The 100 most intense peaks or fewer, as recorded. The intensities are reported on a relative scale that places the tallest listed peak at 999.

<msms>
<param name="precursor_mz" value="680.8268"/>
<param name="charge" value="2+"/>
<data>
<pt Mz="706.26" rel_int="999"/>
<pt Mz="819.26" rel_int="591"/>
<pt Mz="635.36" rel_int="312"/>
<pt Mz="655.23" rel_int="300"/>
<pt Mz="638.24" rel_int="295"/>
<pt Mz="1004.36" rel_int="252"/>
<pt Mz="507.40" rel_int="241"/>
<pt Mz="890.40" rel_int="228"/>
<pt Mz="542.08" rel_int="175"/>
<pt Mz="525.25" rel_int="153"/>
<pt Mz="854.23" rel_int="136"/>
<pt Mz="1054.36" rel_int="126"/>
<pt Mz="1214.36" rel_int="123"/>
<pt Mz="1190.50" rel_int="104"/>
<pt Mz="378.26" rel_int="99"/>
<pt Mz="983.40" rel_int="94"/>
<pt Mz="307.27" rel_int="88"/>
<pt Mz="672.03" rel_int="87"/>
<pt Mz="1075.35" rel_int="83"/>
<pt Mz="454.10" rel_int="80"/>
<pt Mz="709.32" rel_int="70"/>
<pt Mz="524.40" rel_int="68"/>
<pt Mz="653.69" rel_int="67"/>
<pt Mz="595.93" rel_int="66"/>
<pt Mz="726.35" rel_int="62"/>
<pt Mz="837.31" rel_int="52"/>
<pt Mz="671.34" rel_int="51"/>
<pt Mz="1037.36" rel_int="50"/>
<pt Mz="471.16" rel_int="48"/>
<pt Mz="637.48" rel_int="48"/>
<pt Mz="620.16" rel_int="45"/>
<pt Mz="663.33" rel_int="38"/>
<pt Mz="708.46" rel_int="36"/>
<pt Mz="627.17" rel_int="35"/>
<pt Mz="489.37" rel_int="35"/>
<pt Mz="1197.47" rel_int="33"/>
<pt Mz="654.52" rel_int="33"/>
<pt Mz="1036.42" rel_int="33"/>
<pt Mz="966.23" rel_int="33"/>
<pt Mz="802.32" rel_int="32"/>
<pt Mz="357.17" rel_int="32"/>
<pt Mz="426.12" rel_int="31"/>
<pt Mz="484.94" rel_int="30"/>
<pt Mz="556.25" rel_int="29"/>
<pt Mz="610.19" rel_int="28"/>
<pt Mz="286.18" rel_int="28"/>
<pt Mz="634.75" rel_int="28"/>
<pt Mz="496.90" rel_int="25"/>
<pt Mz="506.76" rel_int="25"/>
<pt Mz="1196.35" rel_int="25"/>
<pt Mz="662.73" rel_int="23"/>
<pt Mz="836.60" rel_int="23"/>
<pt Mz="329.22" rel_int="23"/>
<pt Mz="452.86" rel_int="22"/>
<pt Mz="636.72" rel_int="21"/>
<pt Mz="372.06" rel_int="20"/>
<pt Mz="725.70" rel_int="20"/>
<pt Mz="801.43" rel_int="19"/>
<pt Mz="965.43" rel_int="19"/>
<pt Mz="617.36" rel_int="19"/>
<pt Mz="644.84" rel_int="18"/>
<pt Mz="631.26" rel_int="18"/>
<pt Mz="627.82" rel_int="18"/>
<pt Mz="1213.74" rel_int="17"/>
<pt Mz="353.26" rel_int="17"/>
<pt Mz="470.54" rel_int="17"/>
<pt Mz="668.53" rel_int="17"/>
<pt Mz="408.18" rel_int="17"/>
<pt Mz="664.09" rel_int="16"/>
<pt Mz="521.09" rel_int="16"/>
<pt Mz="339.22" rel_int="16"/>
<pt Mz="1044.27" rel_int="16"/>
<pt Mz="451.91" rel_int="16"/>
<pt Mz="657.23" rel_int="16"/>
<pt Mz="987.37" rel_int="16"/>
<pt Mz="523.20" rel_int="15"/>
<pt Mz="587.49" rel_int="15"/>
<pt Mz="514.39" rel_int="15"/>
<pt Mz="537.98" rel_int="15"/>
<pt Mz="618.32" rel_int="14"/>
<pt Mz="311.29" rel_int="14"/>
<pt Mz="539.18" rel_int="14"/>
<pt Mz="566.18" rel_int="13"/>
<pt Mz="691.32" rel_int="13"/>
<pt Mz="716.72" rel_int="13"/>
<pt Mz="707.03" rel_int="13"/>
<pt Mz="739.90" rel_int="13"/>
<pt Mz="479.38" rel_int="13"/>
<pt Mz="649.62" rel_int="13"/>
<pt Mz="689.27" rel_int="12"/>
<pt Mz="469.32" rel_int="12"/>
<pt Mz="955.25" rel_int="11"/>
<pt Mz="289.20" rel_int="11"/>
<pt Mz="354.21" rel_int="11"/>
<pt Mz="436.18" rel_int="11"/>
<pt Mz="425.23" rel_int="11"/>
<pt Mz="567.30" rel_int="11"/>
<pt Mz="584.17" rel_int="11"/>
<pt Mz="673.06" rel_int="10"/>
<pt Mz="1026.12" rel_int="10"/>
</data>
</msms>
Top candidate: VADANAIAQEAC[+57.0215]K (99%)
Chemical formula: C55H93N17O21S
Peak identities:
- y2+, 307.27
- y3+, 378.26
- y4+, 507.40
- y5+, 635.36
- y6+, 706.26
- y7+, 819.26
- y8+, 890.40
- y9+, 1004.36
- y10+, 1075.35
- y11+, 1190.50
- y11++, 595.93
- b3+, 286.18
- b4+, 357.17
- b5+, 471.16
- b6+, 542.08
- b7+, 655.23
- b8+, 726.35
- b9+, 854.23
- b10+, 983.40
- b11+, 1054.36
- b12+, 1214.36
- y7-NH3+, 802.32
- b5-NH3+, 454.10
- b6-NH3+, 525.25
- b7-NH3+, 638.24
- b8-NH3+, 709.32
- b9-NH3+, 837.31
- b10-NH3+, 966.23
- b11-H2O+, 1036.42
- b11-NH3+, 1037.36
- b12-H2O+, 1196.35
- b12-NH3+, 1197.47
- a4+, 329.22
- precursor-H2O++, 672.03

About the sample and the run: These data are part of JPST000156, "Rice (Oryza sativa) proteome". The sample was taken from Oryza sativa. Conditions of this sample: material: undifferentiated cultured cells; extract: tryptic digest; fraction: IEF fraction 1. The proteins underwent trypsin digestion. Which instrument? LTQ Orbitrap. Fragment tolerance: 0.5 m/z.